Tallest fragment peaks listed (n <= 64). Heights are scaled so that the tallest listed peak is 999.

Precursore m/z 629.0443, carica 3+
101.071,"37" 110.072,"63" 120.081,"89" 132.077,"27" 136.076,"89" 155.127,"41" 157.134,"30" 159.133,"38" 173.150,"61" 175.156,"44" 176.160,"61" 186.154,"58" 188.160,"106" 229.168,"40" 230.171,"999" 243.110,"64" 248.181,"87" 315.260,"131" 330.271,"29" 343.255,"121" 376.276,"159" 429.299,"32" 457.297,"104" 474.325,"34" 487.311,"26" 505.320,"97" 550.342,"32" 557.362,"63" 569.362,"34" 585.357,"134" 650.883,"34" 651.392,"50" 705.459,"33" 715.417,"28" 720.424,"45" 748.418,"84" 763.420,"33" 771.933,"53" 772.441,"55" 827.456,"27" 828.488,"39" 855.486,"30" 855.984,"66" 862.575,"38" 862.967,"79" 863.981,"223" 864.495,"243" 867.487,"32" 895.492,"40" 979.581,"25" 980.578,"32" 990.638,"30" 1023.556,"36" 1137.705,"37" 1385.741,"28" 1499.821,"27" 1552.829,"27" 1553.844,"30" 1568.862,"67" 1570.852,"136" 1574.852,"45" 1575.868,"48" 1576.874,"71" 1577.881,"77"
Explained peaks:
  376.28 y1 +K(tmt)
  505.32 y2 +E
  862.58 y3 +K(tmt)
  990.64 y4 +Q
  1137.71 y5 +F
  569.36 y5^2
  650.88 y6^2 +Y
  771.93 y8^2 +NQ
  343.26 b1 +(tmt)-L
  457.30 b2 +N
  585.36 b3 +Q
  748.42 b4 +Y
  895.49 b5 +F
  1023.56 b6 +Q
  487.31 y2-H2O
  763.42 y8-NH3^2
  315.26 a1
  429.30 a2
  557.36 a3
  720.42 a4
  101.07 imm(Q)
  120.08 imm(F)
  136.08 imm(Y)
  230.17 cleaved tag
  772.44 y8^2 iso1
Match: (tmt)-LNQYFQK(tmt)EK(tmt)
Chance of being right: 99%
Modified residues: a TMT 6/10/11-plex tag on the N-terminus, a TMT 6/10/11-plex tag on K7 and a TMT 6/10/11-plex tag on K9
Elemental formula: C79[13C]12H144N17[15N]3O22
Calculated monoisotopic mass: 1884.1078 Da
Error: +1.7 ppm
Matched intensity: 53%
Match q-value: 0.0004

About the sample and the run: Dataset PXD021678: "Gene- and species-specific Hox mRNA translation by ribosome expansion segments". Source species: Mus musculus. Recorded for this sample: strain: C3H/10T1/2; material: cell lysate; extract: 4xS1m aptamer RNA pulldown, RNase A eluate. Proteolysis: trypsin. Spectra from LTQ Orbitrap Elite, fragmentation method HCD.